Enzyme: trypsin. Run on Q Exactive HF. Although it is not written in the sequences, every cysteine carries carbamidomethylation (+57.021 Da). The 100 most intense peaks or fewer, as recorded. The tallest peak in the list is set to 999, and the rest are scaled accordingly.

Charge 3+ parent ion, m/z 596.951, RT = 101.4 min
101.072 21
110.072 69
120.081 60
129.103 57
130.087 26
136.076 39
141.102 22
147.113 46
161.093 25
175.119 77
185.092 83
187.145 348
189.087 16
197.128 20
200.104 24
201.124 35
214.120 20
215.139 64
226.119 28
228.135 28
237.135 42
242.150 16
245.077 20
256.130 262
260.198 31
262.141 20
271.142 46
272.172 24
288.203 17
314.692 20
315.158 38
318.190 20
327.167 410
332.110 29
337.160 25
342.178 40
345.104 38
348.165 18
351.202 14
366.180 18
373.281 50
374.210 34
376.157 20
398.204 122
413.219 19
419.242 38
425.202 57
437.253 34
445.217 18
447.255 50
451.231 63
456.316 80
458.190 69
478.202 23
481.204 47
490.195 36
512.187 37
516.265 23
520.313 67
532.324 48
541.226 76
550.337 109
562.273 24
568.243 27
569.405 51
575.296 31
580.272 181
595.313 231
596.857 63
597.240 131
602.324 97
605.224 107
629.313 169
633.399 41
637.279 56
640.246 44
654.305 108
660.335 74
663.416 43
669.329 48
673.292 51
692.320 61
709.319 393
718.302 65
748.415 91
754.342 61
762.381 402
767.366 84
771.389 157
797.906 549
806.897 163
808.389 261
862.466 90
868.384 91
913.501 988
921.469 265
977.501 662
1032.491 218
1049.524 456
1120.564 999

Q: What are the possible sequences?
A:
1) TSDEVHAQLVEEFER (high)

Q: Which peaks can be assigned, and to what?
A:
175.12 → y1
451.23 → y3
226.12 → y3(2+)
580.27 → y4
709.32 → y5
808.39 → y6
921.47 → y7
1049.52 → y8
1120.56 → y9
629.31 → y10(2+)
189.09 → b2
868.38 → b8
1032.49 → y8-NH3
516.27 → y8-H2O(2+)
161.09 → a2
332.11 → internal SDE
337.16 → internal HAQ
348.17 → internal EVH-H2O
366.18 → internal EVH
481.20 → internal DEVH
101.07 → imm. Q
110.07 → imm. H
120.08 → imm. F